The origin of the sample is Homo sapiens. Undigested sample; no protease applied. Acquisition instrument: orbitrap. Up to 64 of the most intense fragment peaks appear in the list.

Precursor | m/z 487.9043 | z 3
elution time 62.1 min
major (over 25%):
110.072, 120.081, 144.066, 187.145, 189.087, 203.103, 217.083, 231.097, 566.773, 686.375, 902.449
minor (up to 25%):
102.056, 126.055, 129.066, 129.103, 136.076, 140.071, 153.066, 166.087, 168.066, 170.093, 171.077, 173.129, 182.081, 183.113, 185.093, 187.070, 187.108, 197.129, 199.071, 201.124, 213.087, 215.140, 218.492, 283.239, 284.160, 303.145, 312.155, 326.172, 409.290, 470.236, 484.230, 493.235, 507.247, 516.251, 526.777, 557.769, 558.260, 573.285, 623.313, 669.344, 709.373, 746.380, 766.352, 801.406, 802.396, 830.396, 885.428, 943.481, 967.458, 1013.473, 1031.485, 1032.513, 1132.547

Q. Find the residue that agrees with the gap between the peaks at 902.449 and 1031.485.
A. The gap is 129.036, which matches glutamate (E), residue mass 129.043.

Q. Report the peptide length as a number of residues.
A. 12 residues in total.

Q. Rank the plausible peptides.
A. DTITETDLRNHF 99%

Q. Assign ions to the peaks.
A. a2 at 189.09; y5 at 686.38; y7 at 902.45; int(TE-CO) at 203.10; y9 2+ at 566.77; imm(F) at 120.08; b2 at 217.08; int(TE) at 231.10; imm(H) at 110.07; int(TI-CO) at 187.15; b2-H2O at 199.07; int(TI) at 215.14; y6 at 801.41; y1 at 166.09; int(TI-H2O) at 197.13; y8 at 1031.49; b3-H2O at 312.16; y9 at 1132.55; y2 at 303.15; y4 at 573.29; y9-NH3 2+ at 558.26; int(TE-H2O) at 213.09; imm(E) at 102.06; y8 2+ at 516.25; y8-H2O at 1013.47; y9-H2O 2+ at 557.77; y7-NH3 at 885.43; y10 2+ at 623.31; y5-NH3 at 669.34; y8-H2O 2+ at 507.25

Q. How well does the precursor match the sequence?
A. Using the theoretical m/z of 487.9038, one obtains an error of +1.0 ppm.

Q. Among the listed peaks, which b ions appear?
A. b2.

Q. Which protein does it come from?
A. Pre-mRNA-splicing factor RBM22 (RBM22, Q9NW64), residues 241 to 252.